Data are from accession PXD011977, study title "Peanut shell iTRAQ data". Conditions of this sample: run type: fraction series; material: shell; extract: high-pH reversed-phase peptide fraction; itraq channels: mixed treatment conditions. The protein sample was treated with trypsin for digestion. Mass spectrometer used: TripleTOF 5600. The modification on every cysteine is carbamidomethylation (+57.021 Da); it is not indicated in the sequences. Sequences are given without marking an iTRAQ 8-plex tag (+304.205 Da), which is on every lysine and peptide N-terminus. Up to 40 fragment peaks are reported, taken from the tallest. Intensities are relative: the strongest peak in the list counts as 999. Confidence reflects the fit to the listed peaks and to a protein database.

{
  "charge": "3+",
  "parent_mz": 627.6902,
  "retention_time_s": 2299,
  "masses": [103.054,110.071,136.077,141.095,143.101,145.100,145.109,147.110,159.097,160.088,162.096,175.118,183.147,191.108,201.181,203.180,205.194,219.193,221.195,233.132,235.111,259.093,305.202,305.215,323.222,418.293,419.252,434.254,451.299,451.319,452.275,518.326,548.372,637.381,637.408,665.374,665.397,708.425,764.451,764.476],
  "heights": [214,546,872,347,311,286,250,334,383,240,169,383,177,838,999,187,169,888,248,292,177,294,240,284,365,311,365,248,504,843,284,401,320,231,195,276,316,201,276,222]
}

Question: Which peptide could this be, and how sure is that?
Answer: NVFVVFYAGEK
Certainty: 99%

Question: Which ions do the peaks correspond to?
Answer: 136.077 Imm-Y, 451.319 y1+, 518.326 b2+, 419.252 b1+, 665.397 b3+, 305.215 cleaved tag, 764.451 b4+, 637.381 y3+, 708.425 y4+, 637.408 a3+